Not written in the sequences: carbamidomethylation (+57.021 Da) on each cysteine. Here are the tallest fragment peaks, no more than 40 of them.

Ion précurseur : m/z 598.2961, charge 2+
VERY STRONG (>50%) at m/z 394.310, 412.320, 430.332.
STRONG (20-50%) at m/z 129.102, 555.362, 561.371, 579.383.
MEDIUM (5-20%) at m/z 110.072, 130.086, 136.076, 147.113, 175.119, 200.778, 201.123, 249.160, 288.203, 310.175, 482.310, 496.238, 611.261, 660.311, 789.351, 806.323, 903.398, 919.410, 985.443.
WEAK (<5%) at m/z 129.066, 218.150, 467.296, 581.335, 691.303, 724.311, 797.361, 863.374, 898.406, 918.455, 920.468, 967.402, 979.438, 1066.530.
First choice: SLGDLGEDVYK
Certainty: 90%
Mods: none; Monoisotopic mass: 1194.5768 Da; Error: +0.7 ppm; Bond coverage: 3 of 10; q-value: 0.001; Source protein: Protein NDRG3 isoform X7 (LOC413005, A0A7M7R6L0); Protein's organism: Apis mellifera; Observed mass: 1194.578 Da; Residues whose order the peaks leave open: S1-L2, G3-V9
Identified fragments: y_1+ = 147.113 | y_2+ = 310.175 | b_2+ = 201.123 | y_1-H2O+ = 129.102 | y_1-NH3+ = 130.086 | imm. Y = 136.076

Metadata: Sample: Apis mellifera. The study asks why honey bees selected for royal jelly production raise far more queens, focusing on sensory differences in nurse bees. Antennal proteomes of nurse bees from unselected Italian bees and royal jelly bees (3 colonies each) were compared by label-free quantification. Digestion of the proteins employed trypsin. The experiment used Q Exactive as its mass spectrometer.